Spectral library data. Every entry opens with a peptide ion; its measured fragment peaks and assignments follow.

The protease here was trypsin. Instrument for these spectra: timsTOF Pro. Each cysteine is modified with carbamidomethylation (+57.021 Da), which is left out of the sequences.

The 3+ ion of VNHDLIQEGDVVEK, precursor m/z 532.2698
(253.091 155) HD internal | (276.154 120) y2 | (332.694 117) | (366.173 145) HDL internal | (375.218 206) y3
(428.262 119) | (443.718 125) | (449.172 141) b4-NH3 | (466.202 416) b4 | (474.289 468) y4
(480.215 216) NHDL internal | (508.212 141) | (551.283 163) | (562.271 253) | (572.301 173)
(579.284 937) b5 | (589.316 259) y5 | (594.265 118) | (627.314 127) | (646.339 999) y6
(664.379 306) a6 | (685.841 142) | (687.360 169) | (692.372 833) b6 | (705.347 190)
(709.396 171) | (757.366 154) y7-H2O | (775.379 767) y7 | (801.323 290) | (867.406 211)
(868.410 503) | (886.406 799) y8-NH3 | (903.433 483) y8 | (949.485 115) | (1007.512 122)
(1056.446 161) | (1121.484 145) | (1346.612 204) | (1387.596 154) | (1534.588 481)
Conf.: very strong, 99%

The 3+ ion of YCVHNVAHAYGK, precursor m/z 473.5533
(354.151 238) | (372.161 154) HAY internal | (397.166 251) CVH internal | (408.189 147) | (422.216 308)
(445.710 196) | (465.220 160) | (483.214 185) | (493.245 177) | (511.206 226) CVHN internal
(514.262 155) | (521.274 205) | (531.281 166) | (575.290 579) y5 | (596.262 172)
(599.297 155) | (606.287 152) | (646.324 314) y6 | (657.263 271) | (674.271 149) b5
(681.312 405) | (701.290 147) | (733.345 148) | (745.398 395) y7 | (773.339 165) b6
(790.373 446) | (795.370 146) | (844.376 244) b7 | (850.403 152) | (859.434 762) y8
(868.408 164) | (981.429 321) b8 | (996.484 794) y9 | (1024.466 182) a9 | (1052.483 184) b9
(1095.562 360) y10 | (1237.569 150) | (1255.590 999) y11 | (1401.570 187) | (2185.109 176)
Conf.: very strong, 99%